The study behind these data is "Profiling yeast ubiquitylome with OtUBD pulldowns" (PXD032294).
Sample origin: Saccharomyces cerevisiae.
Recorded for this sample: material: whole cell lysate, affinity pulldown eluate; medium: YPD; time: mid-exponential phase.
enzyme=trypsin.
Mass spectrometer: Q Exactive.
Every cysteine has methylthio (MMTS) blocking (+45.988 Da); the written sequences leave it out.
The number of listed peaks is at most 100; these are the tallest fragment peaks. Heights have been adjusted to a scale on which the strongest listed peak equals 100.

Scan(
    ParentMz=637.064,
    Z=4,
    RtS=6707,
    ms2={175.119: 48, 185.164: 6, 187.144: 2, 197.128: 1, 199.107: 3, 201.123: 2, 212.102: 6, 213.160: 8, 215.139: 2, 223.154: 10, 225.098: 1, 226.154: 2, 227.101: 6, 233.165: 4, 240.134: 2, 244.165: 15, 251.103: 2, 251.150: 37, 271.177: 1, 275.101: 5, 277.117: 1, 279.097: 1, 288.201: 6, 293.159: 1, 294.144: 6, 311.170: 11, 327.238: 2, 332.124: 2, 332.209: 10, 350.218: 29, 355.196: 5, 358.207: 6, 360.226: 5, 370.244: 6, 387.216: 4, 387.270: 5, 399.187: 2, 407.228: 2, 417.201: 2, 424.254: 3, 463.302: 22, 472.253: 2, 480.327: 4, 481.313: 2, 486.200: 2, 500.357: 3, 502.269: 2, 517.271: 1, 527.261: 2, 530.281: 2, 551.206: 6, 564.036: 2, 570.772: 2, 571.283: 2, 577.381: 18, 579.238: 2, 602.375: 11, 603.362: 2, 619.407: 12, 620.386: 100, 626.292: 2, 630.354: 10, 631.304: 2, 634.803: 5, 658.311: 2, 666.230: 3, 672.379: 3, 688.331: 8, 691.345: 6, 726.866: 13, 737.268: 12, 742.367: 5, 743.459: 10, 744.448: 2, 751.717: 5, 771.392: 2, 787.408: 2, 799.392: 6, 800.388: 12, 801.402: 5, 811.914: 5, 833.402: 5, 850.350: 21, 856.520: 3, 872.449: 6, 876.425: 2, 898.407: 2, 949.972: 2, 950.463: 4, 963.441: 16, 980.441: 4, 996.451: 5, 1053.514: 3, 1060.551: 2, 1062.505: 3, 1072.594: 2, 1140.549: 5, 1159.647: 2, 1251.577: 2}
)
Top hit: [Acetyl]-SYPEKFEGIAIQSHEDWKNPK - 0.90
PTMs: acetylation on the N-terminus | Monoisotopic mass: 2544.2285 Da | Bonds covered: 15 of 20 | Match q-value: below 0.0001 | Source protein: NADP-dependent alcohol dehydrogenase 6 (ADH6, Q04894) | Measured neutral mass: 2544.227 Da | Residues the ladder does not order: S1-Y2, P3-K5, H14-E15, W17-K18
Ions assigned:
226.154: y2-18
244.165: y2
275.101: b2-18
358.207: y3
527.261: y8(2+)
564.036: y19(4+)
570.772: y9(2+)
626.292: y10-17(2+)
634.803: y10(2+)
672.379: y5
691.345: y11(2+)
726.866: y12(2+)
751.717: y19(3+)
787.408: y6
800.388: b20(3+)
811.914: y14(2+)
876.425: y15(2+)
949.972: y16(2+)
980.441: b8
1053.514: y8
1140.549: y9
1251.577: y10-17